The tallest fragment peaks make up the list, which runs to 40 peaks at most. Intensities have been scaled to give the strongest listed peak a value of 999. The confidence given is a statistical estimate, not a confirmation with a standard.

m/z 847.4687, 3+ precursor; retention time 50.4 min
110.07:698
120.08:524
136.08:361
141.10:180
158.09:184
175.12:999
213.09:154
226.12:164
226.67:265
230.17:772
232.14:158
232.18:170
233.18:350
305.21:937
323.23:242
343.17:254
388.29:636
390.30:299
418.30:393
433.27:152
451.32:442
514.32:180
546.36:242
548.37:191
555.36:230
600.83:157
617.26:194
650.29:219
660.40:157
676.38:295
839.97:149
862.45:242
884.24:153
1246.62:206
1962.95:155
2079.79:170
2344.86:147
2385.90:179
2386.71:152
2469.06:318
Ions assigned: 175.12 y1 | 650.29 y6 | 1246.62 y11 | 418.30 b1 | 676.38 b3 | 839.97 b8 2+ | 158.09 y1-NH3 | 390.30 a1 | 305.21 intact tag
Putative peptide: (tmtpro)-IEEWK(tmtpro)QQQLVSGMAER (confidence 90%)
PTMs: a TMTpro tag on the N-terminus and a TMTpro tag on K5
Theoretical neutral mass: 2539.3714 Da
Share of listed intensity explained: 30%
Backbone bonds with an ion: 6 of 15
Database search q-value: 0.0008
Source protein: Formin-binding protein 4 (FNBP4, Q8N3X1)
Location: 978-993

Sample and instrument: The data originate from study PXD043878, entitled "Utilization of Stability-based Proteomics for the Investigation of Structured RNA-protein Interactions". Sample: Homo sapiens. Recorded for this sample: strain: LNCaP; material: nuclear lysate. Cleavage enzyme: trypsin. Acquisition: HCD on Orbitrap Exploris 480.